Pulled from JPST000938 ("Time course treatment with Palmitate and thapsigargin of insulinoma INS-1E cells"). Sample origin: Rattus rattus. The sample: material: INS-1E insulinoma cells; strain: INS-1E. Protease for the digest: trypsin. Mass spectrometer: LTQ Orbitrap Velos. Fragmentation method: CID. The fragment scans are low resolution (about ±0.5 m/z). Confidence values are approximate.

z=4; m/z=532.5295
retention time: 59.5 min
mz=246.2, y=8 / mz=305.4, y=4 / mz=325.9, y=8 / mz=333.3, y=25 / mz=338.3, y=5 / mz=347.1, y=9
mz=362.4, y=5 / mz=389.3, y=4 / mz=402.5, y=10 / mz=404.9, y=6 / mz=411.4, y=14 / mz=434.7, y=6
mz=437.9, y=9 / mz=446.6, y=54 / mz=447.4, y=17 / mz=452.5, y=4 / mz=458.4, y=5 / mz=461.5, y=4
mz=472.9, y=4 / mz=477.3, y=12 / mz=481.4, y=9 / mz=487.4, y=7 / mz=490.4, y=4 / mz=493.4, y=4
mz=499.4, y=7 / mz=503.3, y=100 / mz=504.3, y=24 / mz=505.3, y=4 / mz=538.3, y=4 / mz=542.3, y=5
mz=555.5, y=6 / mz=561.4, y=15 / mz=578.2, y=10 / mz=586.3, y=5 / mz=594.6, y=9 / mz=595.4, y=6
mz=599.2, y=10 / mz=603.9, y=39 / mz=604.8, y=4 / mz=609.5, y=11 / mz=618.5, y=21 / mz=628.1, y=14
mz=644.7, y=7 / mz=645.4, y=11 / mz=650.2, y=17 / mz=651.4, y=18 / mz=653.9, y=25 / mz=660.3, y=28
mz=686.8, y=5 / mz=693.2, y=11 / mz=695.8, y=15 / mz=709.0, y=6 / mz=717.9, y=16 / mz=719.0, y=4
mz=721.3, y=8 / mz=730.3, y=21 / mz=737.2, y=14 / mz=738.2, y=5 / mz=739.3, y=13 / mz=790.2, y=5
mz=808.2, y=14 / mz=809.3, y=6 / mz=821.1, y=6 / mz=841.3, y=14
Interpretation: [+304.2054]-GDTDQASNILASFGLSAR (0.99)
Modified residues: an iTRAQ 8-plex tag on the N-terminus
Theoretical neutral mass: 2126.0911 Da
Mass error: -1.0 ppm
Bonds covered: 14 of 17
Neutral mass: 2126.089 Da
Stretches of unproven order: S7-I9, A17-R18
Assignments:
m/z 503.3: y5
m/z 446.6: b6^2 or y4
m/z 603.9: b9^2
m/z 660.3: b10^2
m/z 653.9: y13^2
m/z 333.3: y3
m/z 504.3: y5 isotope
m/z 618.5: y12^2
m/z 651.4: b10-H2O^2
m/z 650.2: y6
m/z 717.9: y14^2
m/z 695.8: b11^2
m/z 737.2: y7
m/z 841.3: b14^2
m/z 739.3: b12^2
m/z 477.3: b2
m/z 693.2: b4
m/z 578.2: b3
m/z 246.2: y2
m/z 738.2: y7 isotope
m/z 362.4: b1